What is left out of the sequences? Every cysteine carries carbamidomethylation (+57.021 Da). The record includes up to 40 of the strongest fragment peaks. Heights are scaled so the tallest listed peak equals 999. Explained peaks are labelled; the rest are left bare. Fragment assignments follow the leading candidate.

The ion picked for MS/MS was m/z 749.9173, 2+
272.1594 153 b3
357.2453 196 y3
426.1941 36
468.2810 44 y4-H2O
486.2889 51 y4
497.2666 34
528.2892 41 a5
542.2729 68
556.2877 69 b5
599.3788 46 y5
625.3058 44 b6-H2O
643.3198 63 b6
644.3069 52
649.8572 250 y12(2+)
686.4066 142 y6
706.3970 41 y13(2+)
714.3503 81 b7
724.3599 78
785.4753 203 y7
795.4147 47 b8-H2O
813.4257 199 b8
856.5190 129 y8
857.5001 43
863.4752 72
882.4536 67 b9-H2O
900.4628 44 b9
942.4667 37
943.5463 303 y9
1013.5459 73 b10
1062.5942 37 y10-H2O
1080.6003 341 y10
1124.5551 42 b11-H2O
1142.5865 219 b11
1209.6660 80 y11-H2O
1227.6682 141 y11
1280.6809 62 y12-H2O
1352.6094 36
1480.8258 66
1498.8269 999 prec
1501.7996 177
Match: SIAFHSAVSLEPIK 99%
Intensity explained: 86%
Backbone bonds with an ion: 11 of 13
Protein's organism: Mus musculus
Neutral mass: 1497.820 Da

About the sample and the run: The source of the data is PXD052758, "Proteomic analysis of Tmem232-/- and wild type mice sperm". This one is from Mus musculus. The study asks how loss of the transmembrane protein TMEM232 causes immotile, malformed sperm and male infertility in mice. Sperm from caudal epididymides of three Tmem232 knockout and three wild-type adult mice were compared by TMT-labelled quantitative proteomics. Experimental condition: material: sperm from caudal epididymis; time: 8 weeks old; multiplexed genotypes: Tmem232 knockout and wild type. Cleaved with trypsin. Source instrument: timsTOF Pro. Note that fragments of known charge are reported as if singly charged.